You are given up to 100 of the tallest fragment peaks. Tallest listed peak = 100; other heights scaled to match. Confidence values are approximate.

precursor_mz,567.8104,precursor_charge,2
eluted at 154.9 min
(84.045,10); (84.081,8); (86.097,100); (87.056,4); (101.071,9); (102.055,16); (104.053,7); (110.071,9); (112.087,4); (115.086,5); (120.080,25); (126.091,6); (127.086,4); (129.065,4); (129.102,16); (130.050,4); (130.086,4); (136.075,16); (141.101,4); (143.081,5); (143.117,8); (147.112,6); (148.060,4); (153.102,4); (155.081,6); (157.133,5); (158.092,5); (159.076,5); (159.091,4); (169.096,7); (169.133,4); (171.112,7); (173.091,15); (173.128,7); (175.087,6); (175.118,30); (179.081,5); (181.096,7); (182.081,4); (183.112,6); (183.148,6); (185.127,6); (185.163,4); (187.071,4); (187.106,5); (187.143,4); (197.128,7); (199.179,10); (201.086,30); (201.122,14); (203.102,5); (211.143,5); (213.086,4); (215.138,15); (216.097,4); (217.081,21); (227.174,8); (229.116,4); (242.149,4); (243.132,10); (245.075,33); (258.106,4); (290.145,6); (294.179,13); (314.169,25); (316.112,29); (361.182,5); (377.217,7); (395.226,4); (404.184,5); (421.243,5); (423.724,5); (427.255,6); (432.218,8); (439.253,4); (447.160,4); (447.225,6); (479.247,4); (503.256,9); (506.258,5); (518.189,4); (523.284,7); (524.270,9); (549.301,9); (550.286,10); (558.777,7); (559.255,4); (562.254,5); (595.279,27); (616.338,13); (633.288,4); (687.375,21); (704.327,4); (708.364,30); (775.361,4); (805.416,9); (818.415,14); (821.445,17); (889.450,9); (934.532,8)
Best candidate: AELLLYAADR
Confidence: 99%
Molecular formula: C51H83N13O16; Error: -1.6 ppm; Explained intensity: 38%; Cleavages seen: 8 of 9; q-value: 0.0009; Neutral mass: 1133.606 Da; Stretches of unproven order: A1-E2
Annotated peaks:
| m/z | ion |
|---|---|
| 175.118 | y1 |
| 290.145 | y2 |
| 361.182 | y3 |
| 432.218 | y4 |
| 595.279 | y5 |
| 708.364 | y6 |
| 821.445 | y7 |
| 934.532 | y8 |
| 201.086 | b2 |
| 314.169 | b3 |
| 427.255 | b4 |
| 158.092 | y1-NH3 |
| 523.284 | y9-H2O(2+) |
| 173.091 | a2 |
| 258.106 | internal AAD |
| 84.045 | Imm-E-H2O |
| 86.097 | Imm-L/I |
| 102.055 | Imm-E |
| 112.087 | Imm-R-NH3 |
| 136.075 | Imm-Y |

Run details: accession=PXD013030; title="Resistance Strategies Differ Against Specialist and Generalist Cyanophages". Experimental condition: organism: Synechococcus; treatment: cyanophage infection. Protein cleavage by trypsin. Acquired on Q Exactive with HCD.